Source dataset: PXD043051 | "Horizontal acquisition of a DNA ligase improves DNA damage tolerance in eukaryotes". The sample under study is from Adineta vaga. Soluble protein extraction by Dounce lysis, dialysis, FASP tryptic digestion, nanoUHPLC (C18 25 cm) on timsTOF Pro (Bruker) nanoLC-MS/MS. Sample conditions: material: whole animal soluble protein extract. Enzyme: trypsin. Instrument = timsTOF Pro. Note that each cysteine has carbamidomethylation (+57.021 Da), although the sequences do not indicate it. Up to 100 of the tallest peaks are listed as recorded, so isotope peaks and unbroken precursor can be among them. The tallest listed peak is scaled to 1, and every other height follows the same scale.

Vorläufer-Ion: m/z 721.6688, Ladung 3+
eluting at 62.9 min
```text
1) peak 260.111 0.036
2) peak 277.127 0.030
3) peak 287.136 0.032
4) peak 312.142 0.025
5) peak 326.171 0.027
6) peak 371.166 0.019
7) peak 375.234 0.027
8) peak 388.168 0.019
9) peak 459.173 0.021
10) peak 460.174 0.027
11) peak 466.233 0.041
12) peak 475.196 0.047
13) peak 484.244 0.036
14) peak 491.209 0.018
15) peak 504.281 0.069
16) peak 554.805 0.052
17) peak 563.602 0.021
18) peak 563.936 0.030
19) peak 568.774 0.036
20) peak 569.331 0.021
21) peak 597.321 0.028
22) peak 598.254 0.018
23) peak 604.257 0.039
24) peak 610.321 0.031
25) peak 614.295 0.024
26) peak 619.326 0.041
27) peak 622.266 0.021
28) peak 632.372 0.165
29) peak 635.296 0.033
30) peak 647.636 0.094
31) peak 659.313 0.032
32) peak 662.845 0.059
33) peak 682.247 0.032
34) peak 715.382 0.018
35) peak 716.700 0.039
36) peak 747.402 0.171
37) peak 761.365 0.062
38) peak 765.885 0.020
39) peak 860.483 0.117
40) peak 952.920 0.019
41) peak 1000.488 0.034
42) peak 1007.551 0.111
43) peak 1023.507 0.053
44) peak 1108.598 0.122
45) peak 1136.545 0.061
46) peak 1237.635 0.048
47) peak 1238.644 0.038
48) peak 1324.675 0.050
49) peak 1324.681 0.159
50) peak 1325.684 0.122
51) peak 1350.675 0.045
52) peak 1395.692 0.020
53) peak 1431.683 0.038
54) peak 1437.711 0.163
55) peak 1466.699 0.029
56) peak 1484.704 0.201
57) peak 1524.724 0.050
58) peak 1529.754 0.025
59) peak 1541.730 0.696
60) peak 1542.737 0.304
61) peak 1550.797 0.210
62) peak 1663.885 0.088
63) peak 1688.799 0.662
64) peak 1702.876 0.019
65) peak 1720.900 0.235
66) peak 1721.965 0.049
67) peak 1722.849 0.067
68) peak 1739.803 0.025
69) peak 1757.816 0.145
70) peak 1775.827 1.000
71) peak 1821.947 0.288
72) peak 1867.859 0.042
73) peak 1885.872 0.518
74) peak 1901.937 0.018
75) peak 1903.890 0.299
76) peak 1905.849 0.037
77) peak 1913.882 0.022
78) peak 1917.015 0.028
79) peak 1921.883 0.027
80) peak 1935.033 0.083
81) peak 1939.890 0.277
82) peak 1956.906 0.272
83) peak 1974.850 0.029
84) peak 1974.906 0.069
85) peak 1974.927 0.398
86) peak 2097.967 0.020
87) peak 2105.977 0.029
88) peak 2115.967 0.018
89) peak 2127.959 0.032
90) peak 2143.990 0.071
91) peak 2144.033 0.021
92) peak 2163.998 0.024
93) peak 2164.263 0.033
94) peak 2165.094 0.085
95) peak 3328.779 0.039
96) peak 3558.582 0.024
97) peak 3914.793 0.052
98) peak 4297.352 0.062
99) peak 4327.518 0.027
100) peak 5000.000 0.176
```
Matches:
1. GMAQSFGCSETFLDKELSR, 99%
PTMs: only the fixed ones
Explained intensity: 61%
Backbone bonds with an ion: 16 of 18
Protein: 26S proteasome non-ATPase regulatory subunit 6 (BJG266_LOCUS15007, A0A818WJ86)
Residues whose order the peaks leave open: L17-R19
Ion assignments: y15 = 1775.827 | y13 = 1541.730 | y14 = 1688.799 | y16-H2O = 1885.872 | y17 = 1974.927 | y13 isotope = 1542.737 | y16 = 1903.890 | y17-H2O = 1956.906 | y12 = 1484.704 | y6 = 747.402 | y5 = 632.372 | y15-H2O = 1757.816 | y9 = 1108.598 | y7 = 860.483 | y8 = 1007.551 | y4 = 504.281 | y11²⁺ = 662.845 | y9²⁺ = 554.805 | y11 = 1324.675 | y13-NH3 = 1524.724 | y10 = 1237.635 | b5 = 475.196 | y10²⁺ = 619.326 | b6-H2O = 604.257 | y10 isotope = 1238.644 | b3 = 260.111 | internal AQS = 287.136 | y10-H2O²⁺ = 610.321 | y18 = 2105.977 | y12-H2O = 1466.699 | y3 = 375.234 | b6 = 622.266 | b4 = 388.168